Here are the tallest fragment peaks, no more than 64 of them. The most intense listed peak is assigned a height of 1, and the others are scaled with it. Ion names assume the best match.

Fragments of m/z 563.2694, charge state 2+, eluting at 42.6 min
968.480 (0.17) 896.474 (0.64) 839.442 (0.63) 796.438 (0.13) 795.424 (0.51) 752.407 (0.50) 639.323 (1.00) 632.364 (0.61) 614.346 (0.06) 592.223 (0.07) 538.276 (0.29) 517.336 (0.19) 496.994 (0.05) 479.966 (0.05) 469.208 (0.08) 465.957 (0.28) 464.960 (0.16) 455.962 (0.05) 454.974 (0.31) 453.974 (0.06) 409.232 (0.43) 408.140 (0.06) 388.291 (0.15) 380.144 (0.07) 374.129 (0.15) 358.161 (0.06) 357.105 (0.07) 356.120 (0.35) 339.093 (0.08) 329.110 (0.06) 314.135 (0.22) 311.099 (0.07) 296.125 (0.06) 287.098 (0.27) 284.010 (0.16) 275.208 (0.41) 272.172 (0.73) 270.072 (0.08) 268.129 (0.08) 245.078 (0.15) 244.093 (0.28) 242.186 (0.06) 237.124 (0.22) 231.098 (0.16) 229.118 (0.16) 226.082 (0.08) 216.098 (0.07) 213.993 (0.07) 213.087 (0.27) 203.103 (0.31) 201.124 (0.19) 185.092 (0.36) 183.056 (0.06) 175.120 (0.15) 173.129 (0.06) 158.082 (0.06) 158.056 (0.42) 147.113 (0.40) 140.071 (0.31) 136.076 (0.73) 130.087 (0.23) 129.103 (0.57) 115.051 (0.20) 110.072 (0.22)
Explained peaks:
175.12,y1 +R
272.17,y2 +P
409.23,y3 +H
538.28,y4 +E
639.32,y5 +T
752.41,y6 +L
839.44,y7 +S
968.48,y8 +E
158.06,b1 +(+43.01)-N
287.10,b2 +E
374.13,b3 +S
270.07,b2-NH3
356.12,b3-H2O
357.11,b3-NH3
469.21,b4-H2O
110.07,imm. H
Call: (+43.01)-NESLTEHPR - very high, 99%
Elemental formula: C45H72N16O18 | Calculated monoisotopic mass: 1124.5210 Da | Explained intensity: 36% | Bond coverage: 8 of 8 | From protein: Protein SCAF11 (SCAF11, Q99590) | Species: Homo sapiens

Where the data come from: Species sampled: Homo sapiens. Sample conditions: strain: HEK293T; material: cells; method: Q Exactive, data-dependent MS/MS. Cleavage enzyme: trypsin. Acquired with HCD fragmentation.